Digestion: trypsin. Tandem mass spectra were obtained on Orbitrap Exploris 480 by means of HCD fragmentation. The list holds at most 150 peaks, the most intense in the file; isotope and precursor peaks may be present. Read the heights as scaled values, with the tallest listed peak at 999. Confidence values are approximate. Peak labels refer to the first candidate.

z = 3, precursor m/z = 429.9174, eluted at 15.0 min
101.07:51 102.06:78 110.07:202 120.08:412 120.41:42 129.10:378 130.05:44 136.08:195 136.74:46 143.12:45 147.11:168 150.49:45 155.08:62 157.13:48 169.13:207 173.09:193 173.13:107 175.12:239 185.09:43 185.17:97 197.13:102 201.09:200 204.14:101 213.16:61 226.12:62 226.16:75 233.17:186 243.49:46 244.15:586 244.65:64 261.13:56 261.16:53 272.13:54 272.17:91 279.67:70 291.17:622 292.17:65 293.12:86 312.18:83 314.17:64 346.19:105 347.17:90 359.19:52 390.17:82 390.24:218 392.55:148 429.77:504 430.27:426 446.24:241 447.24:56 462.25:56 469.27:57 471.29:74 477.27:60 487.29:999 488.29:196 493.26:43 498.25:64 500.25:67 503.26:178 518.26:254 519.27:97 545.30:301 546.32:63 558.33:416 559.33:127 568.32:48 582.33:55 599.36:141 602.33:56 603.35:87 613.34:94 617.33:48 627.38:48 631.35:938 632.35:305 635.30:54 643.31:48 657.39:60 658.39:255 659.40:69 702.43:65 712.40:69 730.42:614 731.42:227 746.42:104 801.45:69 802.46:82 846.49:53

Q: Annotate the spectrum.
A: Imm-E 102.06, y1-H2O 129.10, Imm-Y 136.08, y1 147.11, int PV-CO 169.13, int LV-CO 185.17, int PV 197.13, y2 204.14, int LV 213.16, b2 226.16, y5++ 244.15, y5++ iso1 244.65, int PY 261.13, y6++ 279.67, y3 291.17, y3 iso1 292.17, int YE 293.12, y4 390.24, y5-H2O 469.27, y5 487.29, y5 iso1 488.29, b4-H2O 500.25, int PYEL 503.26, b4 518.26, b4 iso1 519.27, y6 558.33, y6 iso1 559.33, a5 603.35, b5-H2O 613.34, b5 631.35, b5 iso1 632.35, y7 657.39, a6 702.43, b6-H2O 712.40, b6 730.42, b6 iso1 731.42, b7 801.45

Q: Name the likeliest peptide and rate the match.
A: KPYELVAPVSGK (confident, 99%)

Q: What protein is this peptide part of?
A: Glucose-specific phosphotransferase enzyme IIA component (DEACI_2007, A0A8S0WZY5), residues 7 to 18.